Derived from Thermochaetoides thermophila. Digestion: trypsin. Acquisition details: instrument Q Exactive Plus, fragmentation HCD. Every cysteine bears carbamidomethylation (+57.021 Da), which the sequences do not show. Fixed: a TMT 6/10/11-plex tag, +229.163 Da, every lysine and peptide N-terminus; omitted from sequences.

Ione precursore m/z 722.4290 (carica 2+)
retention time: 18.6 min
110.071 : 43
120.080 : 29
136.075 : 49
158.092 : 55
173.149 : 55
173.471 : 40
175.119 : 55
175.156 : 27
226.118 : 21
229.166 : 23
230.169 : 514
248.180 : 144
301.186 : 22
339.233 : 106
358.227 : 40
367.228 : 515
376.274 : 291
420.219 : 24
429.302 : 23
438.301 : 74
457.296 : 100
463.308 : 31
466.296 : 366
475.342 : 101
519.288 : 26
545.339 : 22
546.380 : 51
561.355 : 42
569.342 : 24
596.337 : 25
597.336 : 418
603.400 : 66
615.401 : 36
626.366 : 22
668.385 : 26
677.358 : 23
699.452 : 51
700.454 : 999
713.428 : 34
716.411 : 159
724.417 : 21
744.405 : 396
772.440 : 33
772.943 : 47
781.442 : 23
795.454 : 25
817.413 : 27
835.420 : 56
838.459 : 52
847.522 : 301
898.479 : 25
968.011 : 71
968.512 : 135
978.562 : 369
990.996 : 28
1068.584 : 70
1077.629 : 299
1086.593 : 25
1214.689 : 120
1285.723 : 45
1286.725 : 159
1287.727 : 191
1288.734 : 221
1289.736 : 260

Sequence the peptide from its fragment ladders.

Precursor neutral mass is 1442.843 Da (m/z 722.4290, charge state 2+).

In the y series, reading runs from the C-terminus and begins at water plus a proton (19.018):
y1 376.274: +357.256 = K(+229.16)
y2 475.342: +99.068 = V
y3 546.380: +71.038 = A
y4 603.400: +57.020 = G
y5 700.454: +97.054 = P
y6 847.522: +147.068 = F
y7 978.562: +131.040 = M
y8 1077.629: +99.067 = V
The whole peptide (MH+) lies 366.22 above the last y ion, matching H with the terminal +229.16

For the b series, read from the N-terminus and start from a proton (1.007):
b1 367.228: +366.221 = H with the terminal +229.16
b2 466.296: +99.068 = V
b3 597.336: +131.040 = M
b4 744.405: +147.069 = F
b6 898.479: +154.074 = maybe G + P; order not shown
b8 1068.584: +170.105 = maybe A + V, or G + L/I; order not shown
The last b ion falls 357.26 short of MH+ minus water, which corresponds to K(+229.16)

The match is HVMFPGAVK (calculated mass 1442.847 Da).

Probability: 0.99
Fragment matches: 110.07 is imm H, 120.08 is imm F, 226.12 is internal PGA, 230.17 is tag ion, 339.23 is a1, 367.23 is b1, 376.27 is y1, 438.30 is a2, 466.30 is b2, 475.34 is y2, 546.38 is y3, 569.34 is a3, 597.34 is b3, 603.40 is y4, 700.45 is y5, 713.43 is parent-18(2+), 716.41 is a4, 744.41 is b4, 847.52 is y6, 898.48 is b6, 978.56 is y7, 1068.58 is b8, 1077.63 is y8